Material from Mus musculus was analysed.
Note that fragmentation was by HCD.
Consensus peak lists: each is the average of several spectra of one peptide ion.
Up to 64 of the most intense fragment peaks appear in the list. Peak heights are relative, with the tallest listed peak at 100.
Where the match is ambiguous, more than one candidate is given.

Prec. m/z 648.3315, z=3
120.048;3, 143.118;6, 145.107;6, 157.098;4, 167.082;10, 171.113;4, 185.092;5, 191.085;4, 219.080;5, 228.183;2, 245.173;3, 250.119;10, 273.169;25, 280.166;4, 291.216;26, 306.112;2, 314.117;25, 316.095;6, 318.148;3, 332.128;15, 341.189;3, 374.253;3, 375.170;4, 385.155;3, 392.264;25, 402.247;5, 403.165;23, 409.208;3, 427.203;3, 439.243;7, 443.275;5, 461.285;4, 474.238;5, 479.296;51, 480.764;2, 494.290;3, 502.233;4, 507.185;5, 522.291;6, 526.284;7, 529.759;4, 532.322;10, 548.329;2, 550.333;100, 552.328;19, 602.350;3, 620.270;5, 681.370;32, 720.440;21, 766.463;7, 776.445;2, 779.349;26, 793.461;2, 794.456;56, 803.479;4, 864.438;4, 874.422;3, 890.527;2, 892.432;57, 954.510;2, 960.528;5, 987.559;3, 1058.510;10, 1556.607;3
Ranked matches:
  (+144.10)-QPS(+79.97)IELPSM(+15.99)AVASTK(+144.10) [99%]
Modifications: an iTRAQ 4-plex tag on the N-terminus, phosphorylation on S3, oxidation on M9 and an iTRAQ 4-plex tag on K15; Molecular formula: C75[13C]6H140N19[15N]2O29PS; Monoisotopic mass: 1941.9726 Da; Cleavages seen: 9 of 14; Taxon: Mus musculus
Annotated peaks: 291.216 [y1]; 392.264 [y2]; 479.296 [y3]; 550.333 [y4]; 720.440 [y6]; 954.510 [y8]; 526.284 [y9(2+)]; 273.169 [b1]; 779.349 [b5]; 892.432 [b6]; 374.253 [y2-18]; 461.285 [y3-18]; 532.322 [y4-18]; 803.479 [y7-64]; 987.559 [y9-64]; 494.290 [y9-64(2+)]; 439.243 [b3-98]; 552.328 [b4-98]; 681.370 [b5-98]; 794.456 [b6-98]; 874.422 [b6-18]; 1058.510 [b8-18]; 245.173 [a1]; 864.438 [a6]; 143.118 [int AV-28]; 157.098 [int PS-28]; 167.082 [int PS-18]; 171.113 [int AV]; 185.092 [int PS]; 191.085 [int M(+15.99)A-28]; 219.080 [int M(+15.99)A]; 306.112 [int SM(+15.99)A]; 314.117 [int PSM(+15.99)-18]; 318.148 [int M(+15.99)AV]; 332.128 [int PSM(+15.99)]; 403.165 [int PSM(+15.99)A]; 502.233 [int PSM(+15.99)AV]; 507.185 [int PS(+79.97)IE]; 620.270 [int PS(+79.97)IEL]; 145.107 [intact tag]